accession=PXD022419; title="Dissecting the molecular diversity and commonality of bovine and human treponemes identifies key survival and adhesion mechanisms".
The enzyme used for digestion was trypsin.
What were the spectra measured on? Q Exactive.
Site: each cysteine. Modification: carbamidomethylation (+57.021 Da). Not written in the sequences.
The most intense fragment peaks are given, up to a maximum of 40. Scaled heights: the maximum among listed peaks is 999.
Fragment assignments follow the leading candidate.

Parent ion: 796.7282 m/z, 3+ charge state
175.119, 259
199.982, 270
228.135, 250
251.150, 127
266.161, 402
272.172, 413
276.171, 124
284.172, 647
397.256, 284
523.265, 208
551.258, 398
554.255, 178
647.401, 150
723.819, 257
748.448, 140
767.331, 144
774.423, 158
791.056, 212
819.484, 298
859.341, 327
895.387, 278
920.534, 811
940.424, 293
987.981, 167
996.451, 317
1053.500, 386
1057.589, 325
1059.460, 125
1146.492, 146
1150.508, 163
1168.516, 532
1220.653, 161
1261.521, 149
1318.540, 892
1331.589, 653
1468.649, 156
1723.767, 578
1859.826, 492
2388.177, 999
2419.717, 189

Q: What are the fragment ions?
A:
y(2) +HK	284.172
y(3) +L	397.256
y(5) +HL	647.401
y(6) +T	748.448
y(7) +A	819.484
y(8) +T	920.534
y(9) +H	1057.589
y(10) +Y	1220.653
b(3) +GGL	228.135
b(6) +ADH	551.258
b(8) +SE	767.331
b(9) +Q	895.387
b(12) +TTA	1168.516
b(13) +Y	1331.589
b(14) +H	1468.649
y(2)-H2O	266.161
b(12)-H2O	1150.508
b(17)-H2O	1723.767
a(6)	523.265
p-NH3+++	791.056
p	2388.177
int HL	251.150

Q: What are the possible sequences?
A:
* GGLADHSEQTTAYHTATHLLHK - secure

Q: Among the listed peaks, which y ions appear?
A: y2, y3, y5, y6, y7, y8, y9 and y10.

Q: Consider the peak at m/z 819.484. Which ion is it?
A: At m/z 819.484: y(7), corresponding to the last 7 residues (ATHLLHK), charge 1+.

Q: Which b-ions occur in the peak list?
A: b3, b6, b8, b9, b12, b13 and b14.

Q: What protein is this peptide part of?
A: Alanine--tRNA ligase (alaS, A0A0B7GYM9, Treponema phagedenis), residues 450 to 471 (other genes whose proteins hold it: 2).